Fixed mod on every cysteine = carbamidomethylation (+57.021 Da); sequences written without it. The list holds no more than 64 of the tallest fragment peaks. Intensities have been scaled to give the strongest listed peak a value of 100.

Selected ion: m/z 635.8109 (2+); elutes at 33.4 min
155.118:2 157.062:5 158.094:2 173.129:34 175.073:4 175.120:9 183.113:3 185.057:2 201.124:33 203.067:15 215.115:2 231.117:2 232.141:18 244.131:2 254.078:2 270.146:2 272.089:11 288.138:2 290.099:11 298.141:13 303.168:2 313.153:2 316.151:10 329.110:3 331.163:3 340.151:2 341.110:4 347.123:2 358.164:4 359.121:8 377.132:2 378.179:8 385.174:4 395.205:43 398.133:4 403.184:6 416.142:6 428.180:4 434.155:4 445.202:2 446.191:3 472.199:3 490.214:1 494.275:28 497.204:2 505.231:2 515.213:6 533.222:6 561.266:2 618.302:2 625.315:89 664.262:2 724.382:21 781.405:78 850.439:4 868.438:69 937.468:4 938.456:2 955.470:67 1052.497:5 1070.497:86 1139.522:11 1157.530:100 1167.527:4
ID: ISDSSGVMVYGR (secure, 99%)
Modified residues: none
Chemical formula: C53H87N15O19S
Share of listed intensity explained: 89%
Backbone bonds with an ion: 11 of 11
Protein: Dystrobrevin alpha (DTNA, Q9Y4J8)
Position in protein: 155-166
Organism: Homo sapiens
Precursor neutral mass: 1269.607 Da
Assignments: y1 (175.120), y2 (232.141), y3 (395.205), y4 (494.275), y5 (625.315), y6 (724.382), y7 (781.405), y8 (868.438), y9 (955.470), y10 (1070.497), y11 (1157.530), b2 (201.124), b3 (316.151), b4 (403.184), b5 (490.214), y1-NH3 (158.094), y2-NH3 (215.115), y3-NH3 (378.179), y11-H2O (1139.522), b2-H2O (183.113), b3-H2O (298.141), b4-H2O (385.174), a2 (173.129), internal SS-H2O (157.062), internal SS (175.073), internal SD-H2O (185.057), internal SD (203.067), internal VM (231.117), internal SGV (244.131), internal SDS-H2O (272.089), internal GVM (288.138), internal SDS (290.099), internal SSGV (331.163), internal DSSG (347.123), internal SDSS (377.132)

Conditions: Sample: Homo sapiens. Note that fragmentation was by HCD.